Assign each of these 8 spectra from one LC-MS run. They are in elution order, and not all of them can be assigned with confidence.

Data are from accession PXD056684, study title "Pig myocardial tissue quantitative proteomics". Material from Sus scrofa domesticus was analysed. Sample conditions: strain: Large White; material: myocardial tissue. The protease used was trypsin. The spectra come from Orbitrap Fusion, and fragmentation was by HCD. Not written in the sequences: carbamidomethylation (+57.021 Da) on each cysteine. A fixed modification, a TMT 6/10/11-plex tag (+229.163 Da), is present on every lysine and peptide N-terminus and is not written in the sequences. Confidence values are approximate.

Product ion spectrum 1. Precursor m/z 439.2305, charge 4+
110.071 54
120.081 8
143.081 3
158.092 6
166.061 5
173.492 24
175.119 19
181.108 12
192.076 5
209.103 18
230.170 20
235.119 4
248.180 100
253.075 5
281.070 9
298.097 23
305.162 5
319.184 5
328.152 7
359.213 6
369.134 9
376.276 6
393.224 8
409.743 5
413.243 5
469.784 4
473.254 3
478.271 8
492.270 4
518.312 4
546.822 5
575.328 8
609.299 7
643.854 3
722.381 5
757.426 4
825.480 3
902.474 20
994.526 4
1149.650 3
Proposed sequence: VCHAHPTLSEAFR 0.80
Assignments:
Imm-H	110.07
Imm-F	120.08
y1-NH3	158.09
y1	175.12
cleaved tag	230.17
y2-NH3	305.16
internal-CHA	369.13
y3	393.22
y5	609.30
y6	722.38
y8-H2O	902.47

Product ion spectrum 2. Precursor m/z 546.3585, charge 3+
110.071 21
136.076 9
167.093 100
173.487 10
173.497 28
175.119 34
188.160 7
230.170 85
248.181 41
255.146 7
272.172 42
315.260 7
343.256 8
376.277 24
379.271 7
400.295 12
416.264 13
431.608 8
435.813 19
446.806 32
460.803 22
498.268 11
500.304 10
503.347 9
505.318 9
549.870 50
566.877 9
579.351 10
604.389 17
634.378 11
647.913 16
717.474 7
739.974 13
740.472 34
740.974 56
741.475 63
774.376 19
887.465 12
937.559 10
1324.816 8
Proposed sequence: IKGYIVEK 0.95
Modifications: only the fixed ones
Formula: C69[13C]12H136N13[15N]3O18
Precursor mass error: +0.3 ppm
Bond coverage: 7 of 7
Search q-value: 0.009
Stretches of unproven order: none
Assignments:
Imm-Y	136.08
cleaved tag	230.17
a1	315.26
b1	343.26
y1	376.28
b3(2+)	379.27
b4(2+)	460.80
y2	505.32
b6(2+)	566.88
y3	604.39
y7(2+)	647.91
y4	717.47
y6	937.56

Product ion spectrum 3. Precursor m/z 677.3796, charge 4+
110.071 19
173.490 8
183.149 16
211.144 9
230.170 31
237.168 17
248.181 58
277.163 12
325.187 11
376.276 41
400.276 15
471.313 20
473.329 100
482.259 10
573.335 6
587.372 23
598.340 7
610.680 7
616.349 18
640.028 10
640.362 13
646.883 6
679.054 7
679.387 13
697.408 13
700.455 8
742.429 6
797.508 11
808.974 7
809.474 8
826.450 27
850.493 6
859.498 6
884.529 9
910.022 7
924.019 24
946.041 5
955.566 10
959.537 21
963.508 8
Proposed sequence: KPPPAYSSSTSM(+15.99)AAVIGNPK 0.40
Assignments:
cleaved tag	230.17
y2(2+)	237.17
y1	376.28
y2	473.33
y9(2+)	573.34
y3	587.37

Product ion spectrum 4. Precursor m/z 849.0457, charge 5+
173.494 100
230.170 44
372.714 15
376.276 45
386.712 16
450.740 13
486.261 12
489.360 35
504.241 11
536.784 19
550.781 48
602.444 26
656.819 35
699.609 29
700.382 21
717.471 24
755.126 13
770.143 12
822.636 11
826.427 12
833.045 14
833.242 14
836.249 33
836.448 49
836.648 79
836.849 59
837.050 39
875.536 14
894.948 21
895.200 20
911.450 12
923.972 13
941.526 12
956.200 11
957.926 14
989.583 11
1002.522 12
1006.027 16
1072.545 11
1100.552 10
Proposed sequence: no confident match

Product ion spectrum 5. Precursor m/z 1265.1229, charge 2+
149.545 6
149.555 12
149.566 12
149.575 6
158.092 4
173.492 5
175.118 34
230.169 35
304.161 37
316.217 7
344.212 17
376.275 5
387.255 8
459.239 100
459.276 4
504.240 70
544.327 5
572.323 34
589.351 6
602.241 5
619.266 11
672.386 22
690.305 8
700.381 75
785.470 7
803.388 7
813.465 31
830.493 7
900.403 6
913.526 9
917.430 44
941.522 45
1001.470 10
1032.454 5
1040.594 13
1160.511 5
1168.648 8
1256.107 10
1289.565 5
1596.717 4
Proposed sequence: none found
Part of the spectrum fits: NDLQLQVQAEQDNLADAEER (2+, m/z 1264.62): y1 175.12, y2 304.16, b2 459.24, y4 504.24, b3 572.32, y5 619.27, y6 690.31, b4 700.38, y7 803.39, b5 813.47, y8 917.43, b6 941.52, y9 1032.45, b7 1040.59, y10 1160.51, b8 1168.65, y11 1289.57

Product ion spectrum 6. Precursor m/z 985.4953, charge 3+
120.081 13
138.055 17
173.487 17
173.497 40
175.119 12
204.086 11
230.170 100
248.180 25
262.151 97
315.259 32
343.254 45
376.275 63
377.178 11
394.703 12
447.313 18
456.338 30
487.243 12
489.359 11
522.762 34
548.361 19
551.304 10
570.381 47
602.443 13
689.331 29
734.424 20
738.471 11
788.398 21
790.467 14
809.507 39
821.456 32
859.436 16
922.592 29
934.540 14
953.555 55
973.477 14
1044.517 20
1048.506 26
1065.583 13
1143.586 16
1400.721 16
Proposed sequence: unassigned
Part of the spectrum fits: AEGSDVANAVLDGADCIMLSGETAK (3+, m/z 984.83): y1 376.28, y2 447.31, y3 548.36, b5 689.33, y5 734.42, b6 788.40, y6 821.46, b7 859.44, y7 934.54, b8 973.48, b9 1044.52, y8 1065.58, b10 1143.59

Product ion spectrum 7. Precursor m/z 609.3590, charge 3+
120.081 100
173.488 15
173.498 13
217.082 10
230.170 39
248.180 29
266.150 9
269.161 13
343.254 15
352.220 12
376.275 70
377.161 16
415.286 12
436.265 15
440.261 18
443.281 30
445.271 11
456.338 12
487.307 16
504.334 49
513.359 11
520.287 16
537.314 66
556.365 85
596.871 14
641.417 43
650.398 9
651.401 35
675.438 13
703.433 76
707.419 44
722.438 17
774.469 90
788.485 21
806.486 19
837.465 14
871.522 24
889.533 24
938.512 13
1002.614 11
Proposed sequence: GGVLFAITDAFQK via the M+1 peak 0.90
Modifications: only the fixed ones
Formula: C80[13C]8H139N17[15N]2O22
Bond coverage: 10 of 12
Stretches of unproven order: G1-V3
Assignments:
Imm-F	120.08
internal-TD	217.08
cleaved tag	230.17
y1	376.28
a3	415.29
b3	443.28
y2-NH3	487.31
y2	504.33
b4	556.37
y3	651.40
a5	675.44
b5	703.43
y4	722.44
b6	774.47
y5	837.47
y6	938.51

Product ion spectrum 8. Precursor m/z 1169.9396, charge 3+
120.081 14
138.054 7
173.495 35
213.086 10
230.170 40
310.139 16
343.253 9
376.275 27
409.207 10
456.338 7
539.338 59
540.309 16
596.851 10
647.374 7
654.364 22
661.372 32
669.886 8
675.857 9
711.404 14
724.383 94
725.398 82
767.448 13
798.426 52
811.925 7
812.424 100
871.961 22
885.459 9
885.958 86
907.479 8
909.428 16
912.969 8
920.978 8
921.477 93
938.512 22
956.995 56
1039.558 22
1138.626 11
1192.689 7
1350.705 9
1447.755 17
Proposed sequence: no confident match